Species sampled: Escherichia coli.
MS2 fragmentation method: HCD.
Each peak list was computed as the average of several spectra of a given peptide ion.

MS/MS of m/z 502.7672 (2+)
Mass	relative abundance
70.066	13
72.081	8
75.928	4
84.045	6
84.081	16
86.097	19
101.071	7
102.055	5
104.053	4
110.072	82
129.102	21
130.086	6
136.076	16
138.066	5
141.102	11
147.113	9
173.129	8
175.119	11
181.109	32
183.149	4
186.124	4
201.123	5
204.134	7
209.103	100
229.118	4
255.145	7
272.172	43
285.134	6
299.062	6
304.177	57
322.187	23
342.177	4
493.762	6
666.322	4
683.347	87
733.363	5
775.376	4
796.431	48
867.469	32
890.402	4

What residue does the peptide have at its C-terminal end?
Residue: arginine (R).

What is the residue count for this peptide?
9 amino acid residues.

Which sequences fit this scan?
  HALPANEPR	99%

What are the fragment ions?
  175.119 y1
  272.172 y2
  683.347 y6
  342.177 y6^2
  796.431 y7
  867.469 y8
  209.103 b2
  322.187 b3
  733.363 b7
  255.145 y2-NH3
  285.134 y5-NH3^2
  666.322 y6-NH3
  304.177 b3-H2O
  181.109 a2
  493.762 precursor-H2O^2
  70.066 immonium P
  84.045 immonium E-H2O
  86.097 immonium L/I
  102.055 immonium E
  110.072 immonium H